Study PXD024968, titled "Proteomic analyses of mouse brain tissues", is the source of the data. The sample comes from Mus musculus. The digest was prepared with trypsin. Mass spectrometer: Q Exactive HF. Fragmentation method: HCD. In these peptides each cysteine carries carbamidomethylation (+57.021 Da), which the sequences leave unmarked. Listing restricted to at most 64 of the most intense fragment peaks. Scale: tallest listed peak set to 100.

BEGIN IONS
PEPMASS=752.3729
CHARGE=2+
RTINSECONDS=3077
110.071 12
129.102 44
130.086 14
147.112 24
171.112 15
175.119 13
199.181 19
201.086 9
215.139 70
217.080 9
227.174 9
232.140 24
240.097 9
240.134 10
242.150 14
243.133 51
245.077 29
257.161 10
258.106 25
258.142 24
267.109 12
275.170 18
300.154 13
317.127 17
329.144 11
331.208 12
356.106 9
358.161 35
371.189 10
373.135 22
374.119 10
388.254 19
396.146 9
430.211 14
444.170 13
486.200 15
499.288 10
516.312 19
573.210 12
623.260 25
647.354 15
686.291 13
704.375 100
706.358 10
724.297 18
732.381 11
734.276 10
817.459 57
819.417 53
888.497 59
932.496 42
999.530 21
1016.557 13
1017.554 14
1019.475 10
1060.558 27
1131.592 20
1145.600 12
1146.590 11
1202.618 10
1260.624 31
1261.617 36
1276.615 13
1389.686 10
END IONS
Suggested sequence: IEDEQALGMQLQK picked at isotope +1, strong
Mods: none | Share of listed intensity explained: 66% | Cleavages seen: 11 of 12 | Precursor neutral mass: 1502.731 Da (M+1 peak)
Peak identities: y1-H2O 129.10, y1-NH3 130.09, y1 147.11, internal-LG 171.11, a2 215.14, internal-ED-CO 217.08, internal-EQ-H2O 240.10, internal-QL 242.15, b2 243.13, internal-ED 245.08, y2-H2O 257.16, internal-EQ 258.11, y2-NH3 258.14, y2 275.17, internal-GMQ 317.13, internal-EQA 329.14, internal-EDE-H2O 356.11, b3 358.16, internal-DEQ 373.14, internal-EDE 374.12, y3 388.25, internal-LGMQ 430.21, internal-DEQA 444.17, y4-NH3 499.29, y4 516.31, y5 647.35, y6 704.38, y7 817.46, y8 888.50, y9-NH3 999.53, y9 1016.56, y9 iso1 1017.55, y10 1145.60, y11 1260.62, y11 iso1 1261.62